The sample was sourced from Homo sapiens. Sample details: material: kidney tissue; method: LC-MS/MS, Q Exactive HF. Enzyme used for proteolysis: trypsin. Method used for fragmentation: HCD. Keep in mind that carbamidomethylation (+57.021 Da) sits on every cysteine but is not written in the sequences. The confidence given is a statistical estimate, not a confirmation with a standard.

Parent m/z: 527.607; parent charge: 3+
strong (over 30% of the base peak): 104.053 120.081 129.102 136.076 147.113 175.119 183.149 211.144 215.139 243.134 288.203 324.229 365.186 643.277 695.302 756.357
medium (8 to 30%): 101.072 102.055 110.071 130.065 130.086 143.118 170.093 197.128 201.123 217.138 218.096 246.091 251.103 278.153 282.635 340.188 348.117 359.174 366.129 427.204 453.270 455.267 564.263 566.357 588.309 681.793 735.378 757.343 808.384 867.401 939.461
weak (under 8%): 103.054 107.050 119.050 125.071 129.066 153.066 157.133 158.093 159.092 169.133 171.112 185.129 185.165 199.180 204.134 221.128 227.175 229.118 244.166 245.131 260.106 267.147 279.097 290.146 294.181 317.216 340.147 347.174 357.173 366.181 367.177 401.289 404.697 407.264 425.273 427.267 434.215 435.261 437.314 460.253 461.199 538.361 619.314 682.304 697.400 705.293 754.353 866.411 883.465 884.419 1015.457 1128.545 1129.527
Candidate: LEPLLMQLDYSMK (confident, 99%)
Theoretical neutral mass: 1579.7990 Da | Intensity explained: 43% | Source protein: Reticulophagy regulator 2 (RETREG2, Q8NC44) | Organism: Homo sapiens | Neutral mass: 1579.799 Da
Annotation: 101.07 imm Q | 102.06 imm E | 104.05 imm M | 129.10 y1-H2O | 130.09 y1-NH3 | 136.08 imm Y | 147.11 y1 | 215.14 a2 | 243.13 b2 | 278.15 y2 | 324.23 internal PLL | 340.19 b3 | 347.17 y3-H2O | 348.12 internal DYS-H2O | 365.19 y3 | 366.13 internal DYS | 425.27 a4 | 435.26 b4-H2O | 453.27 b4 | 455.27 internal PLLM | 538.36 a5 | 566.36 b5 | 643.28 y5 | 697.40 b6 | 756.36 y6 | 866.41 y7-H2O | 867.40 y7-NH3 | 884.42 y7 | 1015.46 y8 | 1128.55 y9